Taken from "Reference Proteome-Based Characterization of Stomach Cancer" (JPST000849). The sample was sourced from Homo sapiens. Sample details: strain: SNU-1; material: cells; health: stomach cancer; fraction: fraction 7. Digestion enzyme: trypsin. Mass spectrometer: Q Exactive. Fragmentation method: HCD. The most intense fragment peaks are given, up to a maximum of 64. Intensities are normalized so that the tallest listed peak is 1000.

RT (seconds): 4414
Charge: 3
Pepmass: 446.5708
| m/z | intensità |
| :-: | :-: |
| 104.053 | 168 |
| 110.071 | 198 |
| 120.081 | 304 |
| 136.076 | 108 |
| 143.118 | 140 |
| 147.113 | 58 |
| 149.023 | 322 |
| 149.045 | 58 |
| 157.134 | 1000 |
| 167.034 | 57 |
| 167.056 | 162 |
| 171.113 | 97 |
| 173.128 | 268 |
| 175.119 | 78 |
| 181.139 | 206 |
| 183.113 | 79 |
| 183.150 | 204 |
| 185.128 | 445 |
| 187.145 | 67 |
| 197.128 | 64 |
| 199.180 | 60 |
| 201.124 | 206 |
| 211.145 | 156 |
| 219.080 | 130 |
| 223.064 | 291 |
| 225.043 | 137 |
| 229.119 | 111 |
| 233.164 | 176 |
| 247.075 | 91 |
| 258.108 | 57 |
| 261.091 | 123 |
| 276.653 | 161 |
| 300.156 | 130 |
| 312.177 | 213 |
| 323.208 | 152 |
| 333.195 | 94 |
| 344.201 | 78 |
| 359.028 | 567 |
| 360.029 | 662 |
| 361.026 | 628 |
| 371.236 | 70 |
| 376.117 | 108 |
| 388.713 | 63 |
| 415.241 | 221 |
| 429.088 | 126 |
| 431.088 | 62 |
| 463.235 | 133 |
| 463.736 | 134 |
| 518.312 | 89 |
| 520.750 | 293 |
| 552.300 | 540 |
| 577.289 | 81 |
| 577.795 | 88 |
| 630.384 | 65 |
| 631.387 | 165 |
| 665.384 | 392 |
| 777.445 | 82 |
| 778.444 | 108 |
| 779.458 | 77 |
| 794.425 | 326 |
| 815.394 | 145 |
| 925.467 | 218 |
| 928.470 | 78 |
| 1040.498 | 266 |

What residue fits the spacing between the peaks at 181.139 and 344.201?
Subtraction gives 163.062, which matches the residue mass of tyrosine (Y) (163.063).

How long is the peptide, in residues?
Residue count: 11.

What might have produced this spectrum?
#1 LALDMEIHAYR[Label:13C(6)]	99%

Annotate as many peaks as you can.
104.053	immonium M
110.071	immonium H
136.076	immonium Y
157.134	a2
181.139	y1
185.128	b2
201.124	int(LD-CO)
219.080	int(DM-CO)
229.119	int(LD)
247.075	int(DM)
261.091	int(ME)
276.653	y4++
300.156	int(ALD)
333.195	y5++
344.201	y2
376.117	int(DME)
388.713	y6-H2O++
415.241	y3
463.235	y7++
463.736	y7++ isotope
520.750	y8++
552.300	y4
577.289	y9++
577.795	y9++ isotope
665.384	y5
794.425	y6
925.467	y7
1040.498	y8

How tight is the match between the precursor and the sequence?
The calculated value is m/z 446.5708, and the resulting error is +0.1 ppm.

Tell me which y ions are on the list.
y1, y2, y3, y4, y5, y6, y7, y8 and y9.

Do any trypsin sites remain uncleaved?
It has none.

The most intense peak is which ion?
m/z 157.134 corresponds to a2, i.e. the first 2 residues (LA), charge 1+, minus CO.